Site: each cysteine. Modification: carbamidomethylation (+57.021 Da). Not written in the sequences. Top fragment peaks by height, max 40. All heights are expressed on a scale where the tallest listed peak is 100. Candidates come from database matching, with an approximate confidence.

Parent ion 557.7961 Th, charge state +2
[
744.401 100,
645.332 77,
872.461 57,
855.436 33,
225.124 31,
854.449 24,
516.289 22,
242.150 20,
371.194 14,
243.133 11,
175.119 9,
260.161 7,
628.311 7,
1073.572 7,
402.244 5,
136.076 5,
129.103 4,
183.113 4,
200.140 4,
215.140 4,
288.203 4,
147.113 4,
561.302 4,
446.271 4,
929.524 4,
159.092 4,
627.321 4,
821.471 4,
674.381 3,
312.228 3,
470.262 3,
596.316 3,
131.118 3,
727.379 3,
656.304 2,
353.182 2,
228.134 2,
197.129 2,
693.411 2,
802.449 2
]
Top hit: (ac)-SIQVENNLR
Probability correct: 99%
Modified residues: acetylation on the N-terminus
Molecular formula: C46H79N15O17
Calculated mass: 1113.5778 Da
Share of listed intensity explained: 86%
Bonds covered: 7 of 8
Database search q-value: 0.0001
Source protein: Ribonuclease H2 subunit C (LOC113508881, A0A7E5X5H5)
Residues: 2-10
Observed mass: 1113.578 Da
Order not shown by the fragments: S1-I2
Peak identities:
  744.40 y6
  645.33 y5
  872.46 y7
  855.44 y7-NH3
  225.12 b2-H2O
  854.45 y7-H2O
  516.29 y4
  242.15 IQ internal
  371.19 b3
  243.13 b2
  175.12 y1
  628.31 y5-NH3
  402.24 y3
  200.14 QV-CO internal
  215.14 a2
  288.20 y2
  627.32 y5-H2O
  470.26 b4
  727.38 y6-NH3
  353.18 b3-H2O
  228.13 QV internal

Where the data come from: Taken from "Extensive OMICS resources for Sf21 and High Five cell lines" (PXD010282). Species listed for the study: Spodoptera frugiperda and Trichoplusia ni. The sample: strain: High Five; material: cells; extract: tryptic peptides, high pH reversed-phase prefractionated; method: MaxQuant Andromeda peak list, HCD FTMS. The proteins had been digested by trypsin. These are deconvoluted peaks, so an ion of higher charge, the precursor included, can appear at its 1+ m/z.